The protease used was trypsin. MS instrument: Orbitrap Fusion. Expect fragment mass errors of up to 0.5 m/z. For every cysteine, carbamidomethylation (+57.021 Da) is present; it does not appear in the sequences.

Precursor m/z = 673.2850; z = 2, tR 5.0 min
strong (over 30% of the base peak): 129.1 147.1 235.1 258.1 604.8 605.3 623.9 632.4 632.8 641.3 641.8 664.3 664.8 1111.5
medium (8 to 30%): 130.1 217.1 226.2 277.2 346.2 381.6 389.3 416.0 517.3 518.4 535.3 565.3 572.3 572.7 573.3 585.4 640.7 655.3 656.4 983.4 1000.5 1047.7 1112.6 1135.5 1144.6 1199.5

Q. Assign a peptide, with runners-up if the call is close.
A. HPEM(+15.99)DDSEIEK
Assignment confidence: firm, 99%

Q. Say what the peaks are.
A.
y1-H2O+: 129.1
y1+: 147.1
b2-H2O+: 217.1
b2+: 235.1
y2-H2O+: 258.1
b3-H2O+: 346.2
y3+: 389.3
y10++: 604.8
y5+: 605.3
precursor-H2O++: 664.3
y9+: 1111.5
y9+ iso1: 1112.6
b10+: 1199.5

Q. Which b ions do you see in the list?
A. b2 and b10.

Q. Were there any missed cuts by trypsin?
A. Missed sites: 0.